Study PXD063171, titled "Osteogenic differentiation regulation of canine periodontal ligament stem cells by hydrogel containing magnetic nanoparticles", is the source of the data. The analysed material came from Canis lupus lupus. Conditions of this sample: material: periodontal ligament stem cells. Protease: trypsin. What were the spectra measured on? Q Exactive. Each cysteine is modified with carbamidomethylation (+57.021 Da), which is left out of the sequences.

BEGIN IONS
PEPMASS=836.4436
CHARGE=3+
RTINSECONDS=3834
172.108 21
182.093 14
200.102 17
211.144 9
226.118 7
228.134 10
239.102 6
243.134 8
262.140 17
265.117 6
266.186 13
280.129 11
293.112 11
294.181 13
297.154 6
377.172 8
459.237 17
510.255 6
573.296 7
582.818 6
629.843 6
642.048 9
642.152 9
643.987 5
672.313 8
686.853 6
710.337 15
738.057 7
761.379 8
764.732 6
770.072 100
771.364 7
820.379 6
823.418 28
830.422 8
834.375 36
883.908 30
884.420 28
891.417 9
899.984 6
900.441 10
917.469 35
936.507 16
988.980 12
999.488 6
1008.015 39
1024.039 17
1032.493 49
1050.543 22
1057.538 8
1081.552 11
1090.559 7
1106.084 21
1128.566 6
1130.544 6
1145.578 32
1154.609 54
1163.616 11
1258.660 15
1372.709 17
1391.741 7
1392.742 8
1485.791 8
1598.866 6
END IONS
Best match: QAPPVSEAELINLIDGVLRDDDK [0.90]
Modifications: none | Formula: C108H179N29O39 | Mass error: +7.0 ppm | Neutral mass: 2506.309 Da | Order taken from the database: Q1-A2, S6-E7, A8-E9, G16-V17, L18-D20, D22-K23
Ions assigned: 172.108 is a2, 182.093 is b2-H2O, 200.102 is b2, 228.134 is internal IN, 243.134 is internal EL, 262.140 is y2, 280.129 is b3-NH3, 294.181 is internal PPV, 297.154 is b3, 377.172 is y3, 459.237 is y8 2+, 510.255 is internal PPVSE, 573.296 is y10 2+, 629.843 is y11 2+, 686.853 is y12 2+, 761.379 is y6, 770.072 is y21 3+, 830.422 is p-H2O 3+, 891.417 is b9-H2O, 899.984 is y16 2+, 900.441 is y8-NH3, 917.469 is y8, 999.488 is y18-NH3 2+, 1008.015 is y18 2+, 1032.493 is y9, 1057.538 is y19 2+, 1106.084 is y20 2+, 1128.566 is y10-NH3, 1145.578 is y10, 1154.609 is y21 2+, 1258.660 is y11, 1372.709 is y12, 1485.791 is y13, 1598.866 is y14